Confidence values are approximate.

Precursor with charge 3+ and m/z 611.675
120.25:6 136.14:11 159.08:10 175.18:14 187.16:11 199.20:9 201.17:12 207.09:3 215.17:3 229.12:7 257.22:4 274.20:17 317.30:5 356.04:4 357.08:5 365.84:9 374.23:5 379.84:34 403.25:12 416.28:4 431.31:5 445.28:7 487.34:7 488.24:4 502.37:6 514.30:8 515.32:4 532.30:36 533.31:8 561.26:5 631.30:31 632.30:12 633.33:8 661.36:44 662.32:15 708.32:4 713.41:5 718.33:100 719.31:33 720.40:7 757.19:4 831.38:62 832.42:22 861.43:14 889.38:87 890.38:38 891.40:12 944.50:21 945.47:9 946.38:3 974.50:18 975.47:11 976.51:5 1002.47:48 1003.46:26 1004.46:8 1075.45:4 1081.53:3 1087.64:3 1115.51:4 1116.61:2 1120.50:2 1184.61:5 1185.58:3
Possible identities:
1) LRIMFPMIISVEEVR (0.99)
Theoretical neutral mass: 1832.0052 Da
Share of listed intensity explained: 78%
Cleavages seen: 11 of 14
Measured neutral mass: 1832.003 Da
Order not fixed by the main ion series: L1-M4
Interpreted peaks: {"175.18": "y1", "274.20": "y2", "403.25": "y3", "532.30": "y4", "631.30": "y5", "718.33": "y6", "831.38": "y7", "416.28": "y7(2+)", "944.50": "y8", "1075.45": "y9", "514.30": "b4", "661.36": "b5", "379.84": "b6(2+)", "889.38": "b7", "445.28": "b7(2+)", "1002.47": "b8", "1115.51": "b9", "257.22": "y2-NH3", "1184.61": "b10-H2O", "861.43": "a7", "974.50": "a8", "533.31": "y4 M+1", "632.30": "y5 M+1", "662.32": "b5 M+1", "719.31": "y6 M+1", "832.42": "y7 M+1", "890.38": "b7 M+1", "945.47": "y8 M+1", "1003.46": "b8 M+1", "1116.61": "b9 M+1"}

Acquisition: Digestion enzyme: trypsin. The peptide ions were fragmented by HCD; the mass spectrometer was Orbitrap Fusion. Fragment m/z values are accurate only to about 0.5.